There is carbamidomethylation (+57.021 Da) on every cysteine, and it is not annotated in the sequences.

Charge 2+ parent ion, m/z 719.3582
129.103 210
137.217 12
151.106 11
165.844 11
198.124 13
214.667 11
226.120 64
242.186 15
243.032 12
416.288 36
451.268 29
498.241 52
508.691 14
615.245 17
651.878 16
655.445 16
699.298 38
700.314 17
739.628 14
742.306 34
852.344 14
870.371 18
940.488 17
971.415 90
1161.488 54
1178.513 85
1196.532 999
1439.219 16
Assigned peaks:
498.241: y4
742.306: y6
870.371: y7
971.415: y8
1196.532: y10
242.186: b2
1178.513: y10-18
198.124: PQ-28 internal
226.120: PQ internal
699.298: PQTQED internal
What it could be:
  LKPQTQEDERHG (0.90)
PTMs: none
Calculated monoisotopic mass: 1436.7008 Da
Precursor error: +0.7 ppm
Explained intensity: 73%
Source protein: UDP-N-acetylmuramate--L-alanine ligase (murC, A0A7H8U970)
Protein positions: 480-491
Taxon: Enterobacter cloacae
Residues whose order the peaks leave open: L1-K2, P3-Q4, E7-D8, E9-G12

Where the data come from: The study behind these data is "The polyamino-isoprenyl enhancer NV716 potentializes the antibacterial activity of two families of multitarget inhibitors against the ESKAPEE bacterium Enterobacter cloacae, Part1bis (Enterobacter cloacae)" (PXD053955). Sample source (organism): Enterobacter cloacae. The sample: strain: ATCC 23355; material: cell lysate; extract: streptavidin enrichment of click-labelled proteins. Proteins were digested with trypsin. Mass spectrometer: Q Exactive Plus. The peak lists were processed by MaxQuant, which moves fragments of known charge to their 1+ m/z.